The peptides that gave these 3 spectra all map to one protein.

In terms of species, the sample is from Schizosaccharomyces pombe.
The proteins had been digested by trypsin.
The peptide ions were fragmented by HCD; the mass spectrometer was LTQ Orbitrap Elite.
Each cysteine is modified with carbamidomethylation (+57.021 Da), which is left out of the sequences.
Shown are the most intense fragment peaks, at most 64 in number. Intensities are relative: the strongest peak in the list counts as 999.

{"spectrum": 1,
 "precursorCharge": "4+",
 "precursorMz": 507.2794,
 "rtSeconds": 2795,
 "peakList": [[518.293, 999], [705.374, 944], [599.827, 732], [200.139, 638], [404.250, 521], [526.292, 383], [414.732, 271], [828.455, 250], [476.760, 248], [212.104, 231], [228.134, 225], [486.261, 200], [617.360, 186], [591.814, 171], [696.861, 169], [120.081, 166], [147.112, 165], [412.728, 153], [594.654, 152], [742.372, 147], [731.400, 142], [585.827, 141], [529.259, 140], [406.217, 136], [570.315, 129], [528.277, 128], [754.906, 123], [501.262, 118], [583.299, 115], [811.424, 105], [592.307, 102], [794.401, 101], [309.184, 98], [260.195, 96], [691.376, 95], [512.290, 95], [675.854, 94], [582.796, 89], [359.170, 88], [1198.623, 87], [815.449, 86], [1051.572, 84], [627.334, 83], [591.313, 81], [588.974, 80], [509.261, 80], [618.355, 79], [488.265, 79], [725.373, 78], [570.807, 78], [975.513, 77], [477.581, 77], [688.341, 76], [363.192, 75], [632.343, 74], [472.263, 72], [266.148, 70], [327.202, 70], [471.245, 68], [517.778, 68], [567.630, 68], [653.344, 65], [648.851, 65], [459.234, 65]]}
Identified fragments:
- 147.112: y1 +K
- 260.195: y2 +I
- 404.250: y4 +GS
- 518.293: y5 +N
- 617.360: y6 +V
- 309.184: y6²⁺
- 731.400: y7 +N
- 828.455: y8 +P
- 414.732: y8²⁺
- 488.265: y9²⁺ +F
- 228.134: b2 +NL
- 327.202: b3 +V
- 815.449: b7
- 476.760: b8²⁺ +H
- 1051.572: b9 +V
- 526.292: b9²⁺
- 599.827: b10²⁺ +F
- 705.374: b12²⁺ +PN
- 754.906: b13²⁺ +V
- 627.334: b17³⁺
- 501.262: y5-NH3
- 811.424: y8-NH3
- 406.217: y8-NH3²⁺
- 517.778: b9-NH3²⁺
- 591.313: b10-NH3²⁺
- 696.861: b12-NH3²⁺
- 200.139: a2
- 212.104: internal-PN
- 359.170: internal-FPN
- 120.081: imm F
Suggested sequence: NLVTHLHHVFPNVNGSIK
How sure: firm
Other possibilities: none found

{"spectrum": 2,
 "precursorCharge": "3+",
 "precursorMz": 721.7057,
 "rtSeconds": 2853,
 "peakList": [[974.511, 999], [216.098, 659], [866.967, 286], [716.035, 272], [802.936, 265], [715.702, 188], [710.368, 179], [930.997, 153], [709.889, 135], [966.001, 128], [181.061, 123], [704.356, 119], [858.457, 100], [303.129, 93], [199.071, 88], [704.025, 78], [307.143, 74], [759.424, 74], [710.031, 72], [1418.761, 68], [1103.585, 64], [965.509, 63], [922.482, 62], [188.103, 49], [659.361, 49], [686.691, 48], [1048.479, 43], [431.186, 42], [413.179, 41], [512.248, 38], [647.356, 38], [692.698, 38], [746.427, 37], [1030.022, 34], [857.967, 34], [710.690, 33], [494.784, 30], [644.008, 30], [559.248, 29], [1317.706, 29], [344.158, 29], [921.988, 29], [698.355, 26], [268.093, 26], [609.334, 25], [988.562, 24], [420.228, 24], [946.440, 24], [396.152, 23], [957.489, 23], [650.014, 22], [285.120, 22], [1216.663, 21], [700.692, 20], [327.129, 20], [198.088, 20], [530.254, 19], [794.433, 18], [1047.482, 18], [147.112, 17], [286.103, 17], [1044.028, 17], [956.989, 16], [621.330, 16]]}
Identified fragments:
- 147.112: y1 +K
- 307.143: y2 +C
- 420.228: y3 +L
- 647.356: y5 +NL
- 746.427: y6 +V
- 988.562: y8 +NK
- 494.784: y8²⁺
- 1103.585: y9 +D
- 1216.663: y10 +I
- 1317.706: y11 +T
- 659.361: y11²⁺
- 1418.761: y12 +T
- 709.889: y12²⁺
- 759.424: y13²⁺ +V
- 802.936: y14²⁺ +S
- 866.967: y15²⁺ +Q
- 930.997: y16²⁺ +Q
- 974.511: y17²⁺ +S
- 650.014: y17³⁺
- 692.698: y18³⁺ +Q
- 216.098: b2 +SQ
- 303.129: b3 +S
- 431.186: b4 +Q
- 559.248: b5 +Q
- 794.433: y14-NH3²⁺
- 857.967: y15-H2O²⁺
- 858.457: y15-NH3²⁺
- 921.988: y16-H2O²⁺
- 922.482: y16-NH3²⁺
- 965.509: y17-H2O²⁺
- 966.001: y17-NH3²⁺
- 1030.022: y18-NH3²⁺
- 198.088: b2-H2O
- 199.071: b2-NH3
- 285.120: b3-H2O
- 286.103: b3-NH3
- 413.179: b4-H2O
- 188.103: a2
- 715.702: precursor-H2O³⁺
- 716.035: precursor-NH3³⁺
- 344.158: internal-QSQ
Suggested sequence: SQSQQSVTTIDNKVNLLCK
How sure: firm
Other possibilities: none found

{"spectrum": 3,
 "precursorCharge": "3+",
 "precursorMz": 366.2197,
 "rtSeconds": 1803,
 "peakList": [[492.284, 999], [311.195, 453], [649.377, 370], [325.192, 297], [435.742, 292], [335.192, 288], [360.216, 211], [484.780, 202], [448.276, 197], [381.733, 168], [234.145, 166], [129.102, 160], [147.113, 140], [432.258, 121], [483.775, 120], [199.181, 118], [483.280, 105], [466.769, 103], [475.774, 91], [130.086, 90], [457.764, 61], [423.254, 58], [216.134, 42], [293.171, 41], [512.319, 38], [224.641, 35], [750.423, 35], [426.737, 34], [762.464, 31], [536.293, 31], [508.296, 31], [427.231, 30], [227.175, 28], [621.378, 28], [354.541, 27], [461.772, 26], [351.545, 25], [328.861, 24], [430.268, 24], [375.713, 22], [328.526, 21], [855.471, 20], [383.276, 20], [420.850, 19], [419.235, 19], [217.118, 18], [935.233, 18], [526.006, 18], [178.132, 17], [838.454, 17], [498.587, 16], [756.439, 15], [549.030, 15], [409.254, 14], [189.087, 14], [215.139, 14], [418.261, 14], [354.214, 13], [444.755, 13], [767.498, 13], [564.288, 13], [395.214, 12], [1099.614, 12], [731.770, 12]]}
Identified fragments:
- 147.113: y1 +K
- 234.145: y2 +S
- 335.192: y3 +T
- 448.276: y4 +L
- 224.641: y4²⁺
- 293.171: y5²⁺ +H
- 435.742: y7²⁺ +RE
- 492.284: y8²⁺ +I
- 328.526: y8³⁺
- 227.175: b2 +II
- 383.276: b3 +R
- 512.319: b4 +E
- 649.377: b5 +H
- 325.192: b5²⁺
- 762.464: b6 +L
- 381.733: b6²⁺
- 432.258: b7²⁺ +T
- 475.774: b8²⁺ +S
- 129.102: y1-H2O
- 130.086: y1-NH3
- 216.134: y2-H2O
- 217.118: y2-NH3
- 430.268: y4-H2O
- 426.737: y7-H2O²⁺
- 427.231: y7-NH3²⁺
- 483.280: y8-H2O²⁺
- 483.775: y8-NH3²⁺
- 423.254: b7-H2O²⁺
- 466.769: b8-H2O²⁺
- 199.181: a2
- 621.378: a5
- 360.216: precursor-H2O³⁺
- 189.087: internal-TS
- 215.139: internal-LT
- 536.293: internal-IREH
- 328.861: y8³⁺ isotope
Suggested sequence: IIREHLTSK
How sure: firm
Other possibilities: none found

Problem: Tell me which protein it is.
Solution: Elongator complex protein 1 (elp1, O59704).

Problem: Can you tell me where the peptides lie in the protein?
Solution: NLVTHLHHVFPNVNGSIK (3-20), SQSQQSVTTIDNKVNLLCK (753-771), IIREHLTSK (772-780).

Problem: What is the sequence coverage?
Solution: 46 of its 1253 residues (4%).